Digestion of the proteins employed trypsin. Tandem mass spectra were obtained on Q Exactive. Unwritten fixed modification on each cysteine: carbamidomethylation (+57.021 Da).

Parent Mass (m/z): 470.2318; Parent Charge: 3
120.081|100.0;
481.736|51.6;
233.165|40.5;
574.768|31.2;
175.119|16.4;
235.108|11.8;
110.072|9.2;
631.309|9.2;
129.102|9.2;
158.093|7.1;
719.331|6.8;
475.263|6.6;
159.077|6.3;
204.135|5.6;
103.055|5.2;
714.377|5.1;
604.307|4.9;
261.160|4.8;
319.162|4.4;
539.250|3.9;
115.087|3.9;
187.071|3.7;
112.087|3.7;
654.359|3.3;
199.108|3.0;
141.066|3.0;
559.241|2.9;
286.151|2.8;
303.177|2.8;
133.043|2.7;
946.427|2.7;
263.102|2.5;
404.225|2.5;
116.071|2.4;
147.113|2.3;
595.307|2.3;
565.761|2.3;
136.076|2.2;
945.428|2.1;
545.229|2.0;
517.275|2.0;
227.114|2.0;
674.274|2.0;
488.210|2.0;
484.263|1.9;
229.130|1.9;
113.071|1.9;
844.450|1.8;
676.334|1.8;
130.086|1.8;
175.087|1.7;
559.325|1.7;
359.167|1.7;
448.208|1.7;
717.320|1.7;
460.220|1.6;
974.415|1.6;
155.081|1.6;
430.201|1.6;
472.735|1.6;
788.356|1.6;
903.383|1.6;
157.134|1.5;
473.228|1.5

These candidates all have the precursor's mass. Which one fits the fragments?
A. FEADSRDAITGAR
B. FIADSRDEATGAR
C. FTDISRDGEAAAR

Best fit: B
Count of matched b and y ions: 4 for A, 11 for B and 3 for C.

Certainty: near certain
Peaks accounted for: Imm-R-NH3 (112.087) | Imm-F (120.081) | int(TG-H2O) (141.066) | y1-NH3 (158.093) | int(TG) (159.077) | y1 (175.119) | int(AD) (187.071) | y2-NH3 (229.130) | a2 (233.165) | b2 (261.160) | y3-NH3 (286.151) | y3 (303.177) | int(DSR) (359.167) | y4 (404.225) | y9-H2O++ (472.735) | y9-NH3++ (473.228) | y5 (475.263) | y9++ (481.736) | int(SRDE) (488.210) | y10++ (539.250) | y11-H2O++ (565.761) | y11++ (574.768) | y6 (604.307) | y12++ (631.309) | y7 (719.331) | b7-NH3 (788.356)